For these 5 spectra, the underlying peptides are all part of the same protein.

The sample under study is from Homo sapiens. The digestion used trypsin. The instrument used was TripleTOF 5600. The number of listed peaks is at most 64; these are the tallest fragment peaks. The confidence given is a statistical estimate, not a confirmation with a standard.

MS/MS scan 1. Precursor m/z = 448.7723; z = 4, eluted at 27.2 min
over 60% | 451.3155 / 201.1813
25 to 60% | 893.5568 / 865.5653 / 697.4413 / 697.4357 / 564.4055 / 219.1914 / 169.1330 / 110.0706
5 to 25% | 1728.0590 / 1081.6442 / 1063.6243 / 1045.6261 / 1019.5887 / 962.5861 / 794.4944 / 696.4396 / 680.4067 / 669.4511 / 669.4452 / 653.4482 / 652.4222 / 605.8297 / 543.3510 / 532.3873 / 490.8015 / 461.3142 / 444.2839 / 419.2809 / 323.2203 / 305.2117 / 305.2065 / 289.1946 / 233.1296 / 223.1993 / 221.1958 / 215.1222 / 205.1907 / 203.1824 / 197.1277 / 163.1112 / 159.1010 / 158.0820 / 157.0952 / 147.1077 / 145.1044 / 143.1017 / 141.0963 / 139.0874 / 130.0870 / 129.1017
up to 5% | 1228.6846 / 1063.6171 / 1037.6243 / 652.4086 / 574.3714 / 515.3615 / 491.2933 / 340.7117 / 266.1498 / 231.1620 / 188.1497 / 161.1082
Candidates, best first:
  (itraq8)-RVHPVSTM(ox)IK(itraq8) [99%]
Fragment matches: 110.0706 immonium H | 169.1330 internal PV-28 | 197.1277 internal PV | 231.1620 b1(2+) | 305.2117 whole tag | 340.7117 b3-17(2+) | 451.3155 y1 | 461.3142 b1 | 490.8015 b6(2+) | 532.3873 a2 | 543.3510 b2-17 | 564.4055 y2 | 605.8297 b8-18(2+) | 669.4452 a3 | 680.4067 b3-17 | 697.4413 b3 | 794.4944 b4 | 865.5653 a5 | 893.5568 b5 | 962.5861 b6-18 | 1063.6243 b7-18 | 1081.6442 b7 | 1228.6846 b8

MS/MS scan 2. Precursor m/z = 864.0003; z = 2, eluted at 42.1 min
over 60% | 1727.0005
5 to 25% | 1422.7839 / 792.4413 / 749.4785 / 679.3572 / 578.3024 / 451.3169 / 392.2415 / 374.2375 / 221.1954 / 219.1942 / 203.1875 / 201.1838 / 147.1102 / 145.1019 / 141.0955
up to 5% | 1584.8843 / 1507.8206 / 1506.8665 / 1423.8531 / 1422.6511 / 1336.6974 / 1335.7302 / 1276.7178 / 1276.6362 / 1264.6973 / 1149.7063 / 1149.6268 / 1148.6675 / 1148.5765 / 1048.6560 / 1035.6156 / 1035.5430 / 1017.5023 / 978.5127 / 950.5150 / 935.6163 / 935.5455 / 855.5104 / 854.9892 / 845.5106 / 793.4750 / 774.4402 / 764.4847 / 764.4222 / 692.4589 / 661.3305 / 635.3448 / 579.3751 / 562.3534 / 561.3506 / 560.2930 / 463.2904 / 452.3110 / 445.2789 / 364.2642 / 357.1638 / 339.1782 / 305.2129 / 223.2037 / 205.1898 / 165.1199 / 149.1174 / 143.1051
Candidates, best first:
  (itraq8)-SADTLWGIQK(itraq8) [99%]
Fragment matches: 305.2129 whole tag | 392.2415 b1 | 445.2789 b2-18 | 451.3169 y1 | 463.2904 b2 | 560.2930 b3-18 | 562.3534 y2-17 | 578.3024 b3 | 579.3751 y2 | 679.3572 b4 | 692.4589 y3 | 749.4785 y4 | 774.4402 b5-18 | 792.4413 b5 | 854.9892 precursor-18(2+) | 935.5455 y5 | 978.5127 b6 | 1035.5430 b7 | 1048.6560 y6 | 1149.7063 y7 | 1264.6973 y8 | 1727.0005 precursor

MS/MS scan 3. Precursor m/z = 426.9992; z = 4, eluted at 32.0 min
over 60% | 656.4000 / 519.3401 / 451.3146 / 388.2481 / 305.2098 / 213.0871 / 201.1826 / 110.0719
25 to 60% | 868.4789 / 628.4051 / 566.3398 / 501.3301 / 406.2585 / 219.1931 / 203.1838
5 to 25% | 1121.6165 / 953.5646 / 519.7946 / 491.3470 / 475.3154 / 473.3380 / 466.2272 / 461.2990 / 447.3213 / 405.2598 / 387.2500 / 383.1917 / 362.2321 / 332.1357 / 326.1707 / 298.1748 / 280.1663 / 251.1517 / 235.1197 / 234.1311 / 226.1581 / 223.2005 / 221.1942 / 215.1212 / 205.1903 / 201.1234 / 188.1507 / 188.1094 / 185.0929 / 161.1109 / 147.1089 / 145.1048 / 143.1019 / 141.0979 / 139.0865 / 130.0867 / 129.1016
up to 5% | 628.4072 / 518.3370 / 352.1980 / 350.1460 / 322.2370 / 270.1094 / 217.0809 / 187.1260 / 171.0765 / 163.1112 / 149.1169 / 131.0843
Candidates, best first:
  (itraq8)-TLHPDLGTDK(itraq8) [99%]
Fragment matches: 110.0719 immonium H | 226.1581 y1(2+) | 305.2098 whole tag | 326.1707 internal PDL | 350.1460 internal HPD | 383.1917 internal PDLG | 406.2585 b1 | 451.3146 y1 | 491.3470 a2 | 501.3301 b2-18 | 519.3401 b2 | 519.7946 b7(2+) | 566.3398 y2 | 628.4072 a3 | 656.4000 b3 | 868.4789 b5 | 1121.6165 b8-18

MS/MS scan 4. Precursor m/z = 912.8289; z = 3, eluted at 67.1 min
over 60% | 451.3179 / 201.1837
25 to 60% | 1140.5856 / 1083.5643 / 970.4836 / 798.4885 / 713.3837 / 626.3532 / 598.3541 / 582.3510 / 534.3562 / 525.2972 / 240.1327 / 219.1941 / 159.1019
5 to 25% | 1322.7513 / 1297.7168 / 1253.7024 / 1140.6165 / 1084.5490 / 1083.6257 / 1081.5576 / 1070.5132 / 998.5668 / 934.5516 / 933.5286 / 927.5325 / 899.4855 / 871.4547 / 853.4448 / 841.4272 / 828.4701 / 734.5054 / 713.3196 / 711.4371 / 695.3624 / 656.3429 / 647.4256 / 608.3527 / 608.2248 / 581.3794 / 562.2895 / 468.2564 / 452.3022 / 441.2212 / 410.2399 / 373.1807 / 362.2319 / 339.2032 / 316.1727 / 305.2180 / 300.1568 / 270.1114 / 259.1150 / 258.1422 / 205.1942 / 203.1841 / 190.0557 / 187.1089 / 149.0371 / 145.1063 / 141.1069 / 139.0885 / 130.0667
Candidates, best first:
  (itraq8)-GYTSWAIGLSVADLAESIM(ox)K(itraq8) [99%]
Fragment matches: 240.1327 internal GLS-18 | 258.1422 internal GLS | 300.1568 internal ADL | 362.2319 b1 | 451.3179 y1 | 525.2972 b2 | 534.3562 y2-64 | 598.3541 y2 | 626.3532 b3 | 695.3624 b4-18 | 711.4371 y3 | 713.3837 b4 | 934.5516 y6-64 | 970.4836 b6 | 998.5668 y6 | 1083.5643 b7 | 1140.5856 b8 | 1253.7024 b9 | 1297.7168 y9

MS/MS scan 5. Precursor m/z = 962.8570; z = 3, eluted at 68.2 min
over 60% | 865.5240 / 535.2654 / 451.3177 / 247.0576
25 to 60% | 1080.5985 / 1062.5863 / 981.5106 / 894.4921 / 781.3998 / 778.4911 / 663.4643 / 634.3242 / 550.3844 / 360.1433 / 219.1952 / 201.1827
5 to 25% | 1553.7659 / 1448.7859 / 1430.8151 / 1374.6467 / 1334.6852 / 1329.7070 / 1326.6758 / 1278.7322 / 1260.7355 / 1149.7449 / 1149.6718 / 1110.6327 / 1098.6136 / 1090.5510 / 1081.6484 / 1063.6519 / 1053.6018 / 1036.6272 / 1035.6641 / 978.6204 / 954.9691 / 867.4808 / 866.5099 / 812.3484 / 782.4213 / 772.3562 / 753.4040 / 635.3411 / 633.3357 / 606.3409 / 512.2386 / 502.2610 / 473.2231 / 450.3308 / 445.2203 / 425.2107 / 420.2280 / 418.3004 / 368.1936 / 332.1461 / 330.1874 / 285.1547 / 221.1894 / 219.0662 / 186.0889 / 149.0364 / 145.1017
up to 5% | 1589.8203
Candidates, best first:
  (itraq8)-DDVFLSVPC(mmts)ILGQNGISDLVK(itraq8) [99%]
Fragment matches: 247.0576 internal PC(mmts) | 285.1547 internal NGI | 451.3177 y1 | 473.2231 internal PC(mmts)IL | 535.2654 b2 | 550.3844 y2 | 606.3409 a3 | 634.3242 b3 | 663.4643 y3 | 753.4040 a4 | 778.4911 y4 | 781.3998 b4 | 865.5240 y5 | 894.4921 b5 | 978.6204 y6 | 981.5106 b6 | 1053.6018 y17(2+) | 1062.5863 b7-18 | 1080.5985 b7 | 1149.6718 y8 | 1430.8151 y11-17

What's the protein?
L-lactate dehydrogenase A chain (LDHA, P00338).

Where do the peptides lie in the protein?
TLHPDLGTDK (213-222), GYTSWAIGLSVADLAESIMK (246-265), RVHPVSTMIK (269-278), DDVFLSVPCILGQNGISDLVK (285-305), SADTLWGIQK (319-328).

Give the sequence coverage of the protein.
71 of 332 residues; coverage 21%.